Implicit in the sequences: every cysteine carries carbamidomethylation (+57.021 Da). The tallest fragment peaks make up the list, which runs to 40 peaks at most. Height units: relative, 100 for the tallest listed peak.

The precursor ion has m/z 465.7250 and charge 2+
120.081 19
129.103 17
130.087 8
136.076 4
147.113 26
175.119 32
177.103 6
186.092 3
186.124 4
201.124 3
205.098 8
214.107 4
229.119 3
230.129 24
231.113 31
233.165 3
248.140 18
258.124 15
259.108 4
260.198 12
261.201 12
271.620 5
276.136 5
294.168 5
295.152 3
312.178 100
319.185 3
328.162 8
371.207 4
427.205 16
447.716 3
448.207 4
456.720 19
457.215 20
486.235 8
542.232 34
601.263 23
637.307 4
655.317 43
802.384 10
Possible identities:
* QFLDDHR (99%)
Elemental formula: C40H59N13O13
Intensity explained: 70%
Bonds covered: 6 of 6
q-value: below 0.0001
Protein match: Centrosomal protein of 152 kDa (CEP152, O94986)
Protein positions: 981-987
Observed mass: 929.435 Da
Assigned peaks: 175.119 (y1); 312.178 (y2); 427.205 (y3); 542.232 (y4); 271.620 (y4^2); 655.317 (y5); 328.162 (y5^2); 802.384 (y6); 276.136 (b2); 294.168 (y2-18); 295.152 (y2-17); 637.307 (y5-18); 258.124 (b2-18); 259.108 (b2-17); 371.207 (b3-18); 486.235 (b4-18); 601.263 (b5-18); 248.140 (a2); 456.720 (precursor-18^2); 457.215 (precursor-17^2); 201.124 (internal LD-28); 229.119 (internal LD); 120.081 (imm. F)

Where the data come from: The sample derives from Homo sapiens. The sample: material: stress granule immunoprecipitate; genotype: FUS wild type; treatment: anti-GFP pull-down (GFP-G3BP1); stress: sodium arsenite 0.5 mM. Digestion was done with trypsin. Acquisition details: instrument Orbitrap Exploris 480, fragmentation HCD.